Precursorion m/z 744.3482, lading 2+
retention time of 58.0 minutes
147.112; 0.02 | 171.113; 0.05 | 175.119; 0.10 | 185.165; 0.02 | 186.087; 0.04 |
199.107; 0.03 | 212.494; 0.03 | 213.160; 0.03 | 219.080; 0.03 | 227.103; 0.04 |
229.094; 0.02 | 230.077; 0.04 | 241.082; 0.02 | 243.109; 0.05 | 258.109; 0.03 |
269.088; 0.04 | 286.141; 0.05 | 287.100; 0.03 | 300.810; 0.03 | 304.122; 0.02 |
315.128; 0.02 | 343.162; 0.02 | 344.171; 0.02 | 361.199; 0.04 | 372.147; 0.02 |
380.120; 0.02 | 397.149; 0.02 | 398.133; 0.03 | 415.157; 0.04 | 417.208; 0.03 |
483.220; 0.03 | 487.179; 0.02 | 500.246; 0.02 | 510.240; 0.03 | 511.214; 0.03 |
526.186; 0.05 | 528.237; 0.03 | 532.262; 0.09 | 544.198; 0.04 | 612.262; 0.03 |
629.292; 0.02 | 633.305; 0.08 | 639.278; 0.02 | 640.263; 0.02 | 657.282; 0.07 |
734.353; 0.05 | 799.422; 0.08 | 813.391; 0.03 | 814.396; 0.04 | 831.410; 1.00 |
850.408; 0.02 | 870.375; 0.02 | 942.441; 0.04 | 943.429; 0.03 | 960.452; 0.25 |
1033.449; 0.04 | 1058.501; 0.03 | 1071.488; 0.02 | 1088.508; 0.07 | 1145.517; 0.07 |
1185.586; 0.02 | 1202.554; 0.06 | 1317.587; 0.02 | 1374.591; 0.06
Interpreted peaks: y1 +R at 175.119; y2 +W at 361.199; y4 +GN at 532.262; y5 +T at 633.305; y6 +T at 734.353; y7 +P at 831.410; y8 +E at 960.452; y9 +Q at 1088.508; y10 +G at 1145.517; y11 +G at 1202.554; y12 +D at 1317.587; y13 +G at 1374.591; b2 +IG at 171.113; b3 +D at 286.141; b4 +G at 343.162; b6 +GQ at 528.237; b7 +E at 657.282; y2-NH3 at 344.171; y7-H2O at 813.391; y7-NH3 at 814.396; y8-H2O at 942.441; y8-NH3 at 943.429; y9-NH3 at 1071.488; b6-NH3 at 511.214; b7-H2O at 639.278; b7-NH3 at 640.263; a6 at 500.246; a7 at 629.292; internal GQ at 186.087; internal PT at 199.107; internal EP at 227.103; internal GDG at 230.077; internal GGQ at 243.109; internal QE at 258.109; internal GDGG at 287.100; internal GQE at 315.128
Plausible peptides:
1) IGDGGQEPTTGNWR (prob. 99%)
Molecular formula: C62H94N20O23
Monoisotopic mass: 1486.6801 Da
Error: +1.2 ppm
Intensity explained: 76%
Cleavages seen: 12 of 13
Source protein: Dynamin-1-like protein (Dnm1l, O35303)
Position in protein: 596-609
Protein's organism: Rattus norvegicus
Measured neutral mass: 1486.682 Da
Order not shown by the fragments: G11-N12

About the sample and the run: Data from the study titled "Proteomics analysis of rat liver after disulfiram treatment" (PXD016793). The material is from Rattus norvegicus. The proteins underwent trypsin digestion. Note that the data were acquired on Q Exactive with HCD fragmentation.